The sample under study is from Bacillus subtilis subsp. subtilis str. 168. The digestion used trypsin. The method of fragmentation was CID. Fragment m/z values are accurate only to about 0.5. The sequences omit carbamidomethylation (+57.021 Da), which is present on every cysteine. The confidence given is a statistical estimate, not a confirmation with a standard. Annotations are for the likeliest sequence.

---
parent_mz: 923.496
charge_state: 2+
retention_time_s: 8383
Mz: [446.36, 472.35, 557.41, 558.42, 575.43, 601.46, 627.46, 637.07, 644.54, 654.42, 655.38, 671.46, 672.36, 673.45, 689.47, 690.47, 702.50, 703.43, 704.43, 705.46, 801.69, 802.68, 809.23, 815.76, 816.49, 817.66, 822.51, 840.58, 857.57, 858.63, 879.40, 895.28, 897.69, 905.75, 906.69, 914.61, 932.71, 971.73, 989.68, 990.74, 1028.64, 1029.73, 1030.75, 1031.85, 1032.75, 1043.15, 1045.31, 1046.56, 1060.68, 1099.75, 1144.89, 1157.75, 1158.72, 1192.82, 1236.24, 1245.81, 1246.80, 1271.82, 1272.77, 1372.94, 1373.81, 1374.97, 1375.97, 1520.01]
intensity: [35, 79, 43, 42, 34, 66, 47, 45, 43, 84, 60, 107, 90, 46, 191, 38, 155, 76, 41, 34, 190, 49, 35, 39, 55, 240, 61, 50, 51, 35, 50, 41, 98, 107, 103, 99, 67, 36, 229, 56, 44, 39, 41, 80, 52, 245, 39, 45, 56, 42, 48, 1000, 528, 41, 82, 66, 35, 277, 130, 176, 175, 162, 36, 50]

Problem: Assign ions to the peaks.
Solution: a4 at 446.36; y4 at 472.35; b5-H2O at 557.41; b5 at 575.43; y5 at 601.46; b6-H2O at 671.46; b6 at 689.47; b6 13C at 690.47; y6 at 702.50; y6 13C at 703.43; y7 at 801.69; y7 13C at 802.68; y15²⁺ at 817.66; b8-NH3 at 840.58; b8 at 857.57; b8 13C at 858.63; y8 at 932.71; y9-H2O at 971.73; y9 at 989.68; y9 13C at 990.74; b10-NH3 at 1028.64; y10 at 1060.68; y11 at 1157.75; y11 13C at 1158.72; b12 at 1245.81; b12 13C at 1246.80; y12 at 1271.82; y12 13C at 1272.77; y13 at 1372.94; y13 13C at 1373.81; y14 at 1520.01

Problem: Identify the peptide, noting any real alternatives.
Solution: LVNFTNPAGMVTEALLR, 0.99

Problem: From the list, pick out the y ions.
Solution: y4, y5, y6, y7, y8, y9, y10, y11, y12, y13, y14 and y15.